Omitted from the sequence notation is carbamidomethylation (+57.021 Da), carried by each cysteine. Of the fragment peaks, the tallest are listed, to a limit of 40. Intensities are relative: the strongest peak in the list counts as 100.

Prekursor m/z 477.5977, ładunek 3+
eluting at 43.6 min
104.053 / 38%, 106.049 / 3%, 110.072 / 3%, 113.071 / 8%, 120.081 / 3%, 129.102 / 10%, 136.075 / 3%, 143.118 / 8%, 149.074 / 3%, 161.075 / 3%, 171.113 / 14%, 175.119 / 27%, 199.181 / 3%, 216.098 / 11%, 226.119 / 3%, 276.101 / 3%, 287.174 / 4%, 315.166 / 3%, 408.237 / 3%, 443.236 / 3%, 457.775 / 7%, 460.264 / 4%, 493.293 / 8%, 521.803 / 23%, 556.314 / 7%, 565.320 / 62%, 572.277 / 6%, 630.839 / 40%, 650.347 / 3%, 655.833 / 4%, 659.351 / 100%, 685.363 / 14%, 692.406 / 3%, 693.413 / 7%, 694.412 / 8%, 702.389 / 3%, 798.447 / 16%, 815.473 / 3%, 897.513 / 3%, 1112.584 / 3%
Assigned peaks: 104.053 immonium M, 143.118 a2, 171.113 b2, 175.119 y1, 216.098 int. SGA, 276.101 int. GMS, 315.166 int. SGAV, 408.237 y6^2, 443.236 y3-NH3, 457.775 y7^2, 460.264 y3, 493.293 y8^2, 521.803 y9^2, 556.314 y10-H2O^2, 565.320 y10^2, 572.277 y4-NH3, 630.839 y11^2, 650.347 y12-H2O^2, 659.351 y12^2, 685.363 y5-NH3, 702.389 y5, 798.447 y6-NH3, 815.473 y6, 897.513 y7-NH3
Likeliest peptide: LGMSGAVLLERER (confidence 99%)
Modifications: none
Formula: C60H107N19O19S
Monoisotopic mass: 1429.7711 Da
Precursor mass error: +0.1 ppm
Explained intensity: 85%
Protein: Sarcosine dehydrogenase, mitochondrial (SARDH, Q9UL12)
Species: Homo sapiens
Residues whose order the peaks leave open: L9-E10, R11-E12

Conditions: Sample species: Homo sapiens. Experimental condition: run type: fraction series; material: kidney cortex biopsy, pooled; fraction: gel slice 08. Proteins were cut into peptides with trypsin. For these measurements the instrument was Q Exactive HF.